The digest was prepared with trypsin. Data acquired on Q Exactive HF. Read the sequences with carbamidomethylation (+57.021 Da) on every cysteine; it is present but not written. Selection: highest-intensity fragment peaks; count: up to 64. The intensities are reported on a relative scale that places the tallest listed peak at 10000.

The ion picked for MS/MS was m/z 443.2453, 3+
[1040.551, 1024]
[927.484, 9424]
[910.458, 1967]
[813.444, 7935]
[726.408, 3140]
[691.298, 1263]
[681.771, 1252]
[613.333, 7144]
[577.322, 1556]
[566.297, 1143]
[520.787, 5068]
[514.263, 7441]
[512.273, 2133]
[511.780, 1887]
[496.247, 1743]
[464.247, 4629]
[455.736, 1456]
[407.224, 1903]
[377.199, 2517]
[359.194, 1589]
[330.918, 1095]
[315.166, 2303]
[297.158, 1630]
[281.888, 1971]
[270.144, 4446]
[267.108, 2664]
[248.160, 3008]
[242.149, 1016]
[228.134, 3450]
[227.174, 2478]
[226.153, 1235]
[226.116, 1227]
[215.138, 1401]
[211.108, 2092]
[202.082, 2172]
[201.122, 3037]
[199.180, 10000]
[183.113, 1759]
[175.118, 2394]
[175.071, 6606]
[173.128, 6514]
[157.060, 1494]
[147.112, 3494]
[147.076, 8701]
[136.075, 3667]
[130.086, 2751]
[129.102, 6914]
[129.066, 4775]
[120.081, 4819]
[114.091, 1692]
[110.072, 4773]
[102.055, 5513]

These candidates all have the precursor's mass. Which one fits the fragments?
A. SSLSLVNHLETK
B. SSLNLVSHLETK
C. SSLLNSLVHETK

C, SSLLNSLVHETK.

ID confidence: very strong, 99%
Peak labels:
| m/z | ion |
|---|---|
| 102.055 | E immonium |
| 110.072 | H immonium |
| 129.102 | y(1)-H2O |
| 130.086 | y(1)-NH3 |
| 147.076 | a(2) |
| 147.112 | y(1) |
| 157.060 | b(2)-H2O |
| 173.128 | int. SL-CO |
| 175.071 | b(2) |
| 183.113 | int. SL-H2O |
| 199.180 | int. LL-CO |
| 201.122 | int. SL |
| 202.082 | int. NS |
| 227.174 | int. LL |
| 228.134 | int. LN |
| 248.160 | y(2) |
| 267.108 | int. HE |
| 270.144 | b(3)-H2O |
| 315.166 | int. LNS |
| 359.194 | y(3)-H2O |
| 377.199 | y(3) |
| 407.224 | y(7)²⁺ |
| 455.736 | y(8)-NH3²⁺ |
| 464.247 | y(8)²⁺ |
| 496.247 | y(4)-H2O |
| 511.780 | y(9)-H2O²⁺ |
| 512.273 | y(9)-NH3²⁺ |
| 514.263 | y(4) |
| 520.787 | y(9)²⁺ |
| 577.322 | y(10)²⁺ |
| 613.333 | y(5) |
| 726.408 | y(6) |
| 813.444 | y(7) |
| 910.458 | y(8)-NH3 |
| 927.484 | y(8) |
| 1040.551 | y(9) |